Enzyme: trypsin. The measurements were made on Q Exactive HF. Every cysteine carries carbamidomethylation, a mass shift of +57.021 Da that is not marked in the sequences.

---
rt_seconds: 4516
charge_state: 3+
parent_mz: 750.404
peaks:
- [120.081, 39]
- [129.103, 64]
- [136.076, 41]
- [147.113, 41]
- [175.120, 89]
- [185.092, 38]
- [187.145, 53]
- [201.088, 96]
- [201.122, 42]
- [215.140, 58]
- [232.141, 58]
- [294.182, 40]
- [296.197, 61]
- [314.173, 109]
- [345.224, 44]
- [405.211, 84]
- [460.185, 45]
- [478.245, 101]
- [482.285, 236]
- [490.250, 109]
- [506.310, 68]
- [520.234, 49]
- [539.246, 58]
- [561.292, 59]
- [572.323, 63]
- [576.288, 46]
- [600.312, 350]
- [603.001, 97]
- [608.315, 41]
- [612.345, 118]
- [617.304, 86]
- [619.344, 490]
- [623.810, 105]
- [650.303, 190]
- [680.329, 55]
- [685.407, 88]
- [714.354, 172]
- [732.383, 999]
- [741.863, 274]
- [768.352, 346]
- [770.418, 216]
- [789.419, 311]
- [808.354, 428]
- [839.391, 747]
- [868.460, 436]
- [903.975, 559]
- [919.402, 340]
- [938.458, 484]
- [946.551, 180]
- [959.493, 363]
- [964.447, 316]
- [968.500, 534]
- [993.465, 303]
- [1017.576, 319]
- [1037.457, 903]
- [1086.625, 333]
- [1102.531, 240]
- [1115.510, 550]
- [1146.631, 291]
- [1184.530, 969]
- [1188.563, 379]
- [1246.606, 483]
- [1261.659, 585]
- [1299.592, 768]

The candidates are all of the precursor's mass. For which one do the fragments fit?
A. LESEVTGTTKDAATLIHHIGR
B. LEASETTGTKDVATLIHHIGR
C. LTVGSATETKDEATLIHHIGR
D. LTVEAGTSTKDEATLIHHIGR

LTVEAGTSTKDEATLIHHIGR, candidate D. b and y ions matched to peaks: 7 for A, 9 for B, 11 for C and 14 for D.

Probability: 0.99
Ion assignments: 175.120 y1, 232.141 y2, 345.224 y3, 482.285 y4, 619.344 y5, 946.551 y8, 1017.576 y9, 1146.631 y10, 1261.659 y11, 789.419 y14²⁺, 868.460 y16²⁺, 903.975 y17²⁺, 968.500 y18²⁺, 215.140 b2, 959.493 y18-H2O²⁺, 296.197 b3-H2O, 187.145 a2